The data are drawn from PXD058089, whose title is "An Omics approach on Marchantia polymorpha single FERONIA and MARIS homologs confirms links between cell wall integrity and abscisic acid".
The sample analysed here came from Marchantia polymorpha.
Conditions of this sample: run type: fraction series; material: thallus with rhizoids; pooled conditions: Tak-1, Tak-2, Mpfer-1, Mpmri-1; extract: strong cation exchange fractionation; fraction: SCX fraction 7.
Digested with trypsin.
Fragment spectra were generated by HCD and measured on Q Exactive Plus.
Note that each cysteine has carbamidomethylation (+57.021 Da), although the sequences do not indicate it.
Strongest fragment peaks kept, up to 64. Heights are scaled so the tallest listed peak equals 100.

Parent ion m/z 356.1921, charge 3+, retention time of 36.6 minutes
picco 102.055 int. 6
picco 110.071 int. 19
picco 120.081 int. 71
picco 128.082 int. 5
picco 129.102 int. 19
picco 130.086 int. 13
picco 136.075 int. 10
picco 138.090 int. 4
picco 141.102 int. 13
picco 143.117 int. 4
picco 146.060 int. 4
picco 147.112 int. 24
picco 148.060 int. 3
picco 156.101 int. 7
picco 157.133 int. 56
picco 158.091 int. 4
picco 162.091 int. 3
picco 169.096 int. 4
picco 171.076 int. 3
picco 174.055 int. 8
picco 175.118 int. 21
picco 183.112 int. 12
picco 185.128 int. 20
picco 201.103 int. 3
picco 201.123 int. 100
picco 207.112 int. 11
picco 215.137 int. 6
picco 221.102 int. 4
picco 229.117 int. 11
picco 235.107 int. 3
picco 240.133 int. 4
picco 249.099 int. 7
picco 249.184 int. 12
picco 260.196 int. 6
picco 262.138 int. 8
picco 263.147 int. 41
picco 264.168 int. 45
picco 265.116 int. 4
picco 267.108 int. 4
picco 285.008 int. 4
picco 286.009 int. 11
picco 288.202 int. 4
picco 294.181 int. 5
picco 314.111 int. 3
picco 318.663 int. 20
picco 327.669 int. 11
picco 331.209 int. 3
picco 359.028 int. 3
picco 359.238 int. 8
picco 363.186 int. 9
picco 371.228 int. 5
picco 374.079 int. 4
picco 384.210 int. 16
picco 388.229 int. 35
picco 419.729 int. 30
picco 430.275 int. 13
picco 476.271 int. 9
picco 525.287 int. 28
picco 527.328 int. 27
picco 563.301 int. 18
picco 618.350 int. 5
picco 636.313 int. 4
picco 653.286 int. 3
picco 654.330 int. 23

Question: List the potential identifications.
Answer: DLALEHGGVR
Estimated probability: 0.99

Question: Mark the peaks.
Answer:
ion	m/z
imm(E)	102.06
imm(H)	110.07
internal LA-CO	157.13
y1-NH3	158.09
y1	175.12
internal LA	185.13
a2	201.12
b2	229.12
internal EH-H2O	249.10
y5(2+)	263.15
internal EH	267.11
y6-H2O(2+)	318.66
y6(2+)	327.67
y3	331.21
y7(2+)	384.21
y4	388.23
y8(2+)	419.73
y9(2+)	476.27
y5	525.29
y6-H2O	636.31
y6	654.33

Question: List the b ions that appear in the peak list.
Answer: b2.

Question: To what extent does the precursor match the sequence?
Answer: With a calculated m/z of 356.1928, the error comes to -2.1 ppm.